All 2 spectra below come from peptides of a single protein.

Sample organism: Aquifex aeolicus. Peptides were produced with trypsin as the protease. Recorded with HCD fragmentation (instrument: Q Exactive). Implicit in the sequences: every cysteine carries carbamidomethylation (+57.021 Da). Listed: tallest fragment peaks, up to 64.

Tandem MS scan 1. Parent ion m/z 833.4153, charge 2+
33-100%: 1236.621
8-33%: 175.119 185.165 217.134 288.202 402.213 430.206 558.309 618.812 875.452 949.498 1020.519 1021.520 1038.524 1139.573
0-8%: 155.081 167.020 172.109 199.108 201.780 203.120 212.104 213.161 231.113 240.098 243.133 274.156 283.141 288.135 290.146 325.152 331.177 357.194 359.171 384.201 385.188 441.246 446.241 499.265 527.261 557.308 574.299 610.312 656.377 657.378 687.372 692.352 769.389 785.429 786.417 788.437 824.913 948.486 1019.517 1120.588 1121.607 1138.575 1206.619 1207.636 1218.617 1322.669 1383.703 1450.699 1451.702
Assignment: AGGPFPTYSTLQGVDR (very strong, 99%)
Interpreted peaks: 155.081 = internal-GP, 175.119 = y1, 199.108 = internal-PT, 212.104 = internal-GGP, 283.141 = b4, 290.146 = y2, 359.171 = internal-GGPF, 402.213 = a5, 430.206 = b5, 446.241 = y4, 499.265 = a6, 527.261 = b6, 574.299 = y5, 610.312 = y11-NH3 2+, 618.812 = y11 2+, 687.372 = y6, 692.352 = y12 2+, 769.389 = y14 2+, 788.437 = y7, 824.913 = parent-NH3 2+, 875.452 = y8, 1020.519 = y9-H2O, 1021.520 = y9-H2O M+1, 1038.524 = y9, 1139.573 = y10, 1218.617 = y11-H2O, 1236.621 = y11, 1383.703 = y12

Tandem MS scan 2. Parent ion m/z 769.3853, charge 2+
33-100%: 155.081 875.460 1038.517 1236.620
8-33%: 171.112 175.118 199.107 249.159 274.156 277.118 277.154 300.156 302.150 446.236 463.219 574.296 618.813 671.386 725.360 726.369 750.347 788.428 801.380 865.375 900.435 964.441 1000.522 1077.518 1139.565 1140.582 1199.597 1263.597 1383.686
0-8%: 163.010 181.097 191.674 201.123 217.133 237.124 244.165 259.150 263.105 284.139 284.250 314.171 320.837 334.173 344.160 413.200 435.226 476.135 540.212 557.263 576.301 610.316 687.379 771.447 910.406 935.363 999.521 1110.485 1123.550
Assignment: GPFPTYSTLQGVDR (very strong, 99%)
Interpreted peaks: 155.081 = b2, 171.112 = internal-PT-CO, 175.118 = y1, 181.097 = internal-PT-H2O, 199.107 = internal-PT, 274.156 = a3, 284.139 = b3-H2O, 302.150 = b3, 446.236 = y4, 557.263 = y5-NH3, 574.296 = y5, 618.813 = y11 2+, 687.379 = y6, 750.347 = b7, 788.428 = y7, 875.460 = y8, 1038.517 = y9, 1139.565 = y10, 1236.620 = y11, 1383.686 = y12

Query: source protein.
NADH-quinone oxidoreductase subunit B (nuoB, O67334).

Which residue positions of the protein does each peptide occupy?
AGGPFPTYSTLQGVDR (103-118), GPFPTYSTLQGVDR (105-118).

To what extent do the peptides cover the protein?
Coverage = 16/179 residues = 9%.